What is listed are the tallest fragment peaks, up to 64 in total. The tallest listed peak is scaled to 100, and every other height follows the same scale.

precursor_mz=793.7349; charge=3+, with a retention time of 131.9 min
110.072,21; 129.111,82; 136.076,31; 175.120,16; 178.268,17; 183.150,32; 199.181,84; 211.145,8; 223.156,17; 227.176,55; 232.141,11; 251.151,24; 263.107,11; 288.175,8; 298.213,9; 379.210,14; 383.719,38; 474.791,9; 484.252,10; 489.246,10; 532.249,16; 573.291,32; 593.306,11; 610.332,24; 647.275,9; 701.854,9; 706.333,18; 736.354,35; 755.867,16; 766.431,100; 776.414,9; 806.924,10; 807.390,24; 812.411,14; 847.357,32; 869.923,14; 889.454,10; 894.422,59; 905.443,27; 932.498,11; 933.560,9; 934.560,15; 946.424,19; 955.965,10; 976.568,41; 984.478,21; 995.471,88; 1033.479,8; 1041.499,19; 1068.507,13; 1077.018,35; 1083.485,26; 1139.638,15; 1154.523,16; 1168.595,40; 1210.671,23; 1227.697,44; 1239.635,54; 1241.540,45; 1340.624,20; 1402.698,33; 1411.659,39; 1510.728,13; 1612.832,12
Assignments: 199.181 (a2+) | 227.176 (b2+) | 1411.659 (y13+) | 1077.018 (y21++) | 847.357 (y7+) | 905.443 (y17++) | 1083.485 (y9+) | 110.072 (imm(H)) | 984.478 (y19++) | 1340.624 (y12+) | 946.424 (y8+) | 1041.499 (y20++) | 706.333 (y13++) | 1154.523 (y10+) | 755.867 (y14++) | 532.249 (y4+) | 812.411 (y15++) | 379.210 (int. AHVA) | 869.923 (y16++) | 1510.728 (y14+) | 1068.507 (y21-NH3++) | 955.965 (y18++) | 298.213 (b3+) | 647.275 (y5+)
Top hit: LLANGTADLVAVSAHVAEDQNRD - 99%
Modified residues: none | Chemical formula: C99H163N31O37 | Monoisotopic mass: 2378.1826 Da | Mass error: +0.1 ppm | Share of listed intensity explained: 34% | Protein: Hypothetical conserved protein (RHE_CH02912, Q2K656) | Precursor neutral mass: 2378.183 Da

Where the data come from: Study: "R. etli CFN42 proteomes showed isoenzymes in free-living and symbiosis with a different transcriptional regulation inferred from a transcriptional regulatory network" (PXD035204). Sample: Rhizobium etli CFN 42. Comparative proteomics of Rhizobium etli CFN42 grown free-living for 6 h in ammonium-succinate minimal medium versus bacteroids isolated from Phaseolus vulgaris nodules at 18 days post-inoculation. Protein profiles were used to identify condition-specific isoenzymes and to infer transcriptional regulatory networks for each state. The sample: strain: CFN42; material: free-living cells; setting: free-living culture; time: 6 h growth; medium: minimal medium with ammonium chloride and succinate. Digested with trypsin. MS2 spectra: HCD, acquired on LTQ.